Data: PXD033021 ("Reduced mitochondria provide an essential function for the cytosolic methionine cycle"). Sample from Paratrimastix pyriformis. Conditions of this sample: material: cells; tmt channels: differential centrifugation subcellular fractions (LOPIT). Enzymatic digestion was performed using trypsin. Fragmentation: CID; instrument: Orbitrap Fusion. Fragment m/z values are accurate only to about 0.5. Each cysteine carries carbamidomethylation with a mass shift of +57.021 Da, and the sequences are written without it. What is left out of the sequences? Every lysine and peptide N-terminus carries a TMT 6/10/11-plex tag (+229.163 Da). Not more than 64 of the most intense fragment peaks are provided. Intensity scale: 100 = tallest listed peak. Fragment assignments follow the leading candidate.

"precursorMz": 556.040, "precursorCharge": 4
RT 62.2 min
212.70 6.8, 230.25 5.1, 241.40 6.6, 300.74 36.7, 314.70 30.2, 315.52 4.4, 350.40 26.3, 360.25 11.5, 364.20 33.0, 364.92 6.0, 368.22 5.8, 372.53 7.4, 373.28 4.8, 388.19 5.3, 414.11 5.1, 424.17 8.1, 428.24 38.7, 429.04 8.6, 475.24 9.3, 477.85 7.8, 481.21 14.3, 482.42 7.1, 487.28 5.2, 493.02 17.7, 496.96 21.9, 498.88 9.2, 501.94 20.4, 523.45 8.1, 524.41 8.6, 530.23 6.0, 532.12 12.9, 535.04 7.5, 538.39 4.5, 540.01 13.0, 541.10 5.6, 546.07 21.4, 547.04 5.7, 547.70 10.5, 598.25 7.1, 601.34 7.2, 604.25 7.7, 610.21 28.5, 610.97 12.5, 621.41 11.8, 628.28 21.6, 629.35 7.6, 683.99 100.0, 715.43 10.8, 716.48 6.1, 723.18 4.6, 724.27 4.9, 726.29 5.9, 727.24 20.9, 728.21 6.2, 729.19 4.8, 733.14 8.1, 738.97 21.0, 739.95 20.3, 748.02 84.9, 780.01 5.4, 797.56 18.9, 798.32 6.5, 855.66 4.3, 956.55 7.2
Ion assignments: y3 +ANR at 360.25 | y4 +D at 475.24 | y5 +E at 604.25 | y6 +E at 733.14 | y7 2+ +K at 546.07 | y9 2+ +FE at 683.99 | y10 2+ +Q at 748.02 | y11 2+ +V at 797.56 | y11 3+ at 532.12 | b2 +GH at 424.17 | b2 2+ at 212.70 | b3 +G at 481.21 | b4 +F at 628.28 | b4 2+ at 314.70 | b5 +V at 727.24 | b6 2+ +Q at 428.24 | b7 2+ +F at 501.94 | b9 3+ +EK at 496.96 | b10 3+ +E at 540.01 | b12 3+ +ED at 621.41 | y10-H2O 2+ at 738.97 | b5 2+ or y7 3+ at 364.20 | y8 2+ or b4-H2O at 610.21 | b4 M+1 at 629.35 | b5 M+1 at 728.21
Proposed peptides:
* GHGFVQFEKEEDANR 99%
Modified residues: only the fixed ones | Chemical formula: C92[13C]8H151N25[15N]2O30 | Matched intensity: 63% | Bond coverage: 11 of 14 | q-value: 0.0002 | Order not fixed by the main ion series: G1-H2, A13-R15